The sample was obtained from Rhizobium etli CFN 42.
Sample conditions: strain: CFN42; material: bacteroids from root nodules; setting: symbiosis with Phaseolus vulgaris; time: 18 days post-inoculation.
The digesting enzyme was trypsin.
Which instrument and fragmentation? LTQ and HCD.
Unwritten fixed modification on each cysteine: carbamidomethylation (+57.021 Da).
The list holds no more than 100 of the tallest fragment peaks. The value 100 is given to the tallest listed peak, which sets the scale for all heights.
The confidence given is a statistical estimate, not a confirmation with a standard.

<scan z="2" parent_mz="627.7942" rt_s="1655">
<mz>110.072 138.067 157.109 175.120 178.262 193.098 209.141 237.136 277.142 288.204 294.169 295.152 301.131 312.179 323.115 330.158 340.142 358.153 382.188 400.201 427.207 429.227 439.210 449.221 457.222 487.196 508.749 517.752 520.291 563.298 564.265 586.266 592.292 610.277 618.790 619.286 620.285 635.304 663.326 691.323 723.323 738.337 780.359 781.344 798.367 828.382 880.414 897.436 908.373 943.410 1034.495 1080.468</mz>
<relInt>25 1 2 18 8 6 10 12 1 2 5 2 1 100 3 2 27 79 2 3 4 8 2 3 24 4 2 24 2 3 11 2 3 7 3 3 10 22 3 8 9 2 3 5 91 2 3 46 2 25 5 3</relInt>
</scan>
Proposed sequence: GYHVYAHDHR (confidence 99%)
Formula: C56H75N19O15
Monoisotopic mass: 1253.5690 Da
Matched intensity: 93%
Species: Rhizobium etli
Neutral mass: 1253.574 Da
Explained peaks:
  110.072 imm. H
  157.109 y1-H2O
  175.120 y1
  193.098 a2
  209.141 HV-CO internal
  237.136 HV internal
  294.169 y2-H2O
  295.152 y2-NH3
  301.131 YH internal
  312.179 y2
  330.158 a3
  340.142 b3-H2O
  358.153 b3
  400.201 YHV internal
  427.207 y3
  429.227 a4
  439.210 b4-H2O
  449.221 y7(2+)
  457.222 b4
  487.196 YAHD internal
  508.749 y8-H2O(2+)
  517.752 y8(2+)
  564.265 y4
  592.292 a5
  618.790 precursor-H2O(2+)
  619.286 precursor-NH3(2+)
  620.285 b5
  635.304 y5
  663.326 a6
  691.323 b6
  780.359 y6-H2O
  781.344 y6-NH3
  798.367 y6
  828.382 b7
  880.414 y7-NH3
  897.436 y7
  943.410 b8
  1034.495 y8
  1080.468 b9